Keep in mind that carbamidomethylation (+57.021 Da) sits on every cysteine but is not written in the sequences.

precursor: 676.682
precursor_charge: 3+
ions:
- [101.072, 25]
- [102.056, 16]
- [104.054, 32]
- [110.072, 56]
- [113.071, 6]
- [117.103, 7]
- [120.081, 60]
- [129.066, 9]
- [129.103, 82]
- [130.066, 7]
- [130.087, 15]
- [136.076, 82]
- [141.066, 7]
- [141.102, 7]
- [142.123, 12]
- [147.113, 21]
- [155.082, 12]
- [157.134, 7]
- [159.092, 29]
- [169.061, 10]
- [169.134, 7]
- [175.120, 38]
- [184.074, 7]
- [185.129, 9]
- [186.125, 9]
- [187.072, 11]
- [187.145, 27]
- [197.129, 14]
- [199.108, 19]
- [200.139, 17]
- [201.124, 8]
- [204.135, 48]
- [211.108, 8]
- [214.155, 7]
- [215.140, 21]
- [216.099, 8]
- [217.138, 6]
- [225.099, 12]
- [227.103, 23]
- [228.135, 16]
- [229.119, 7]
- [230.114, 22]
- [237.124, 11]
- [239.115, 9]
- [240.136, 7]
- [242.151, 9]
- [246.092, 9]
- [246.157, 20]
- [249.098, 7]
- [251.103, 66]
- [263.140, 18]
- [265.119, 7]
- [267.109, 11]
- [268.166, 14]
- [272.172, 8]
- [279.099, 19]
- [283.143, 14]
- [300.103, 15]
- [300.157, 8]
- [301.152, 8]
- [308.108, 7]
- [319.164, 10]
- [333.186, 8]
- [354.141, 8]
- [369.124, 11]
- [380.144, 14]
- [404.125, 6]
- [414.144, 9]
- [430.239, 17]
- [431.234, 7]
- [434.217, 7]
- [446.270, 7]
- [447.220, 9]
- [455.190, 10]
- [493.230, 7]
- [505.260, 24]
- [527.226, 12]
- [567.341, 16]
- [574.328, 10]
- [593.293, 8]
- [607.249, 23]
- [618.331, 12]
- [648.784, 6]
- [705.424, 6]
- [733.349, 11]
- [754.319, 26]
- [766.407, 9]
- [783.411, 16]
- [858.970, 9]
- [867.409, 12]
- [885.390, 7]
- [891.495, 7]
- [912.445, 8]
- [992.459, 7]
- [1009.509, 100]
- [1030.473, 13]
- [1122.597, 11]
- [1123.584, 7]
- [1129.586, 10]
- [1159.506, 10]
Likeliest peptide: ITYDLATQIPESEHAALR - 90%
Mods: none
Theoretical neutral mass: 2027.0324 Da
Share of listed intensity explained: 31%
Stretches of unproven order: I1-T2, Y3-D4, L5-Q8, P10-E11, S12-E13, H14-L17
Peaks accounted for: immonium Q (101.07), immonium E (102.06), immonium H (110.07), immonium Y (136.08), y1 (175.12), a2 (187.15), b2-H2O (197.13), b2 (215.14), ATQ-H2O internal (283.14), DLA internal (300.16), ATQ internal (301.15), SEH internal (354.14), TYD internal (380.14), b4 (493.23), y9++ (505.26), y5 (567.34), y7 (783.41), y9 (1009.51), y10 (1122.60)

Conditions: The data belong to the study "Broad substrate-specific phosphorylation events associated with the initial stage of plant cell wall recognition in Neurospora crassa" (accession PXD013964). Sample origin: Neurospora crassa. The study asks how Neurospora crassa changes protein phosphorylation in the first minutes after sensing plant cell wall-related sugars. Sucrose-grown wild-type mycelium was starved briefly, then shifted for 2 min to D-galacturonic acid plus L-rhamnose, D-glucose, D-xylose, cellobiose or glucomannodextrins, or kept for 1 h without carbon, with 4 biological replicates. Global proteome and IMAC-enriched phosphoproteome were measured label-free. Digestion was done with trypsin. Instrument for these spectra: Q Exactive.